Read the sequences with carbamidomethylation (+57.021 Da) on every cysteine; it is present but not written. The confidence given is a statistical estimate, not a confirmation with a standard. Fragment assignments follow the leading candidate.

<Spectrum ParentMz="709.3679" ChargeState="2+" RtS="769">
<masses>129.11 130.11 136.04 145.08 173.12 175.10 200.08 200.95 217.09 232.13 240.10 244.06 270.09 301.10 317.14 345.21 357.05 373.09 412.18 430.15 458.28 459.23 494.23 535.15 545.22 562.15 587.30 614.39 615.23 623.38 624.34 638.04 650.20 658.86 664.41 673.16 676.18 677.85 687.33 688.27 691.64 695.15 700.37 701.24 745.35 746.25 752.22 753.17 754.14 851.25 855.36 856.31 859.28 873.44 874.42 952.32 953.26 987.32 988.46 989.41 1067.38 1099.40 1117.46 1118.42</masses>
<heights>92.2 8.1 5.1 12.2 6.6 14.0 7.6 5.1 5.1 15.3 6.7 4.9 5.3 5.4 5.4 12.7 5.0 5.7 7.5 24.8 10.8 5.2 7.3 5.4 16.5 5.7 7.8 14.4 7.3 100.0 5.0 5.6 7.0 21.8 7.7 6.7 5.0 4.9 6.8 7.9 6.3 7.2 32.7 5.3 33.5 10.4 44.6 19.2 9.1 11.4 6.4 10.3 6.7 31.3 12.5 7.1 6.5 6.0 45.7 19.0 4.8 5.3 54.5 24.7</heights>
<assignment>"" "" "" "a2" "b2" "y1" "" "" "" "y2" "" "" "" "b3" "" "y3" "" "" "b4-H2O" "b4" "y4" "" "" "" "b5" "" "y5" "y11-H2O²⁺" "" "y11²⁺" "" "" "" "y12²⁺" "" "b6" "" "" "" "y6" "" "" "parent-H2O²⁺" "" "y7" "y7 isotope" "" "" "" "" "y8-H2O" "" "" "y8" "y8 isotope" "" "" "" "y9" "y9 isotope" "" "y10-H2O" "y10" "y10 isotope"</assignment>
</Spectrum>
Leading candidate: TAKEDQGTEILGR
How sure: almost certain
Chemical formula: C58H100N18O23
Calculated monoisotopic mass: 1416.7209 Da
Precursor error: +0.3 ppm
Matched intensity: 60%
Cleavages seen: 12 of 12
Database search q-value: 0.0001
Source protein: FACT complex subunit spt16 (dre4, Q8IRG6)
Position in protein: 447-459
Observed mass: 1416.721 Da
Stretches of unproven order: none

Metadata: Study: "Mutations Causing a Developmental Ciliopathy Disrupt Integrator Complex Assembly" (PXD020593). The study covers Drosophila melanogaster and Homo sapiens. Conditions of this sample: strain: S2. The digest was prepared with trypsin. Acquired on Orbitrap Fusion. MS2 resolution: low (0.5 m/z tolerance).